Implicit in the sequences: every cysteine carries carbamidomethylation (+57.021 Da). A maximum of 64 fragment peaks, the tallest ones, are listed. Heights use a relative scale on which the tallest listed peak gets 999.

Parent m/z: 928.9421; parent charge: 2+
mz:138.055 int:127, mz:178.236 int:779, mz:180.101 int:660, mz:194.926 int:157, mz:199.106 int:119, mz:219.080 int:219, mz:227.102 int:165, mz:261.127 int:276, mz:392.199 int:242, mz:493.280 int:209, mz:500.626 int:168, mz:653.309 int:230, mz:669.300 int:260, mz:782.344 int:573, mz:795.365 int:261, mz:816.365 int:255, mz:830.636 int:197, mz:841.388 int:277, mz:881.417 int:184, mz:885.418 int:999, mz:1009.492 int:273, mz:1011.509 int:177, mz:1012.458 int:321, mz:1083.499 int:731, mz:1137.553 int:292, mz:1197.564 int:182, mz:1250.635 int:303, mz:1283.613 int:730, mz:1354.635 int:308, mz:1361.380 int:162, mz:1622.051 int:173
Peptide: LM(ox)NQASLAMVECFQAK, secure
Mods: oxidation on M2; Molecular formula: C78H129N21O25S3; Explained intensity: 36%; From protein: N-terminal amino-acid N(alpha)-acetyltransferase NatA (LOC113501257, A0A7E5WD85); Location: 90-105; Neutral mass: 1855.870 Da; Order not shown by the fragments: L1-M2, N3-Q4, S6-L7, F13-K16
Assignments:
261.127  b(2)
493.280  y(4)
653.309  y(5)
782.344  y(6)
881.417  y(7)
1012.458  y(8)
1083.499  y(9)
1283.613  y(11)
1354.635  y(12)

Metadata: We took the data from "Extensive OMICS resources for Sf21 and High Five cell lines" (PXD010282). The study's record names Spodoptera frugiperda and Trichoplusia ni. Sample conditions: strain: High Five; material: cells; extract: tryptic peptides, high pH reversed-phase prefractionated; method: MaxQuant Andromeda peak list, HCD FTMS. Proteins were proteolysed with trypsin. Fragments with a clear isotope pattern were recalculated as singly charged ions.